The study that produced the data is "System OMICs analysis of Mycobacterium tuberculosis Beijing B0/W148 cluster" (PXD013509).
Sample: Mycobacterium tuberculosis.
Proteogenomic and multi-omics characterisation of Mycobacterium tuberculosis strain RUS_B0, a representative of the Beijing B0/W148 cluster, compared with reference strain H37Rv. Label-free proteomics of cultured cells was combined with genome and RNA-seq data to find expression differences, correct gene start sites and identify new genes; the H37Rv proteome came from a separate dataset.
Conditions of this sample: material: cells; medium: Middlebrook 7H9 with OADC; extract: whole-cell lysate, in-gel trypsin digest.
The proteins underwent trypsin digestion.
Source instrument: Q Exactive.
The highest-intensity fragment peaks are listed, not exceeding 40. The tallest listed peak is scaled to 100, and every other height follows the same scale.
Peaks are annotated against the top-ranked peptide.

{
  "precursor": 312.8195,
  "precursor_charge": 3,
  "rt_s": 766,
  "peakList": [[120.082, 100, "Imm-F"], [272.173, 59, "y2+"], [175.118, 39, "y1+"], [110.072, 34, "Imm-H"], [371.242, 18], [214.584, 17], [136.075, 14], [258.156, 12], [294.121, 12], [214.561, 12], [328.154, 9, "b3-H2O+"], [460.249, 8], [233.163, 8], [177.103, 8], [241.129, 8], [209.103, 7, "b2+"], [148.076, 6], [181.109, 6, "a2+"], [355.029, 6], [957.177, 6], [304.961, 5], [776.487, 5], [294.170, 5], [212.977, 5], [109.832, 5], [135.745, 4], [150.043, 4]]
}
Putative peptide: HAHGFDPR (0.90)
Modified residues: none
Theoretical neutral mass: 935.4362 Da
Precursor error: +0.5 ppm
Intensity explained: 60%
Bond coverage: 3 of 7
Measured neutral mass: 935.437 Da
Stretches of unproven order: H1-A2, H3-D6